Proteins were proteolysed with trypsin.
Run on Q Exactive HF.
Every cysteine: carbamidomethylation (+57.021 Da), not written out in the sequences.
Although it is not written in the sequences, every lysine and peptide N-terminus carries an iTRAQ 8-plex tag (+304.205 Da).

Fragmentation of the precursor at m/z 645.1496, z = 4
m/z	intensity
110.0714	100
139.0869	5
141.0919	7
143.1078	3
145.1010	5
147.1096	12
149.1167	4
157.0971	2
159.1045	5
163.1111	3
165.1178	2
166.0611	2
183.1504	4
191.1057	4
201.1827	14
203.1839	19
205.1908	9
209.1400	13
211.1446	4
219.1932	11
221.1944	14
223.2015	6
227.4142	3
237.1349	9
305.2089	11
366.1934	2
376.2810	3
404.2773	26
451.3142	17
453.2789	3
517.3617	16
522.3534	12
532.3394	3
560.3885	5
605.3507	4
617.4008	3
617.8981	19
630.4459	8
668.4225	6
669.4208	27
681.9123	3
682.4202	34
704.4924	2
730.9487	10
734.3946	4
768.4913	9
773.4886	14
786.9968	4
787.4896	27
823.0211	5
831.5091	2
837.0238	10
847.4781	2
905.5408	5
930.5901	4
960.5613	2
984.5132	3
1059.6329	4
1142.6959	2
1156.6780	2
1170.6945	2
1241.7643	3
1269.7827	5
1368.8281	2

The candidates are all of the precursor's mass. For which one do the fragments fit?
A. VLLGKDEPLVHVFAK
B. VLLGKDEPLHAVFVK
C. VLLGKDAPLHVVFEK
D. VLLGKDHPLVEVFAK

Choice A, VLLGKDEPLVHVFAK. How many b and y ions match? 15 for A, 9 for B, 6 for C and 10 for D.

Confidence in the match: 99%
Annotation:
  451.3142 y1
  522.3534 y2
  669.4208 y3
  768.4913 y4
  905.5408 y5
  453.2789 y5^2
  404.2773 b1
  517.3617 b2
  630.4459 b3
  560.3885 b5^2
  617.8981 b6^2
  682.4202 b7^2
  730.9487 b8^2
  787.4896 b9^2
  837.0238 b10^2
  376.2810 a1
  183.1504 int PL-CO
  209.1400 int VH-CO
  211.1446 int PL
  237.1349 int VH
  605.3507 int GKD
  734.3946 int GKDE
  110.0714 immonium H
  305.2089 cleaved tag